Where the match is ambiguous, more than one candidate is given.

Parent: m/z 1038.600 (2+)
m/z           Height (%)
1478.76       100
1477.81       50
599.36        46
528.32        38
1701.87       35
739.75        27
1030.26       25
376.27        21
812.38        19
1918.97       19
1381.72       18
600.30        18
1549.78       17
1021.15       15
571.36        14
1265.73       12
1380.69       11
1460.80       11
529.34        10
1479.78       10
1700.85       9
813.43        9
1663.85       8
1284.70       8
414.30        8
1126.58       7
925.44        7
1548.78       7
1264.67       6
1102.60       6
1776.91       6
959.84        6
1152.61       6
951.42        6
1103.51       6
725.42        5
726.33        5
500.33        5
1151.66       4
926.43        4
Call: [TMT6plex]-ALNAPPGTSLISFSDK[TMT6plex], probability 99%
Elemental formula: C88[13C]8H156N20[15N]2O28 | Monoisotopic mass: 2075.1669 Da | Bonds covered: 9 of 15 | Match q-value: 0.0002 | Protein: Alanine--glyoxylate aminotransferase (AGXT, P21549) | Residues: 210-225
Peak annotations: y12 at 1477.81, b4 at 599.36, b3 at 528.32, y12^2 at 739.75, y1 at 376.27, y5 at 812.38, b4 13C at 600.30, a4 at 571.36, y10-H2O at 1265.73, y11 at 1380.69, y12-NH3 at 1460.80, b3 13C at 529.34, b15 at 1700.85, y5 13C at 813.43, b2 at 414.30, y6 at 925.44, y13 at 1548.78, b11 at 1264.67, b8 at 951.42, y4 at 725.42, a3 at 500.33, b10 at 1151.66, y6 13C at 926.43

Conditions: The biological material was derived from Homo sapiens. Sample conditions: material: formalin-fixed paraffin-embedded tumour tissue; clinical group: soft tissue sarcoma; mixed: 10 sarcoma patient samples plus pooled reference; fraction: high-pH fraction 05. Digestion enzyme: trypsin. Fragment spectra were generated by CID and measured on Orbitrap Fusion Lumos. Expect fragment mass errors of up to 0.5 m/z.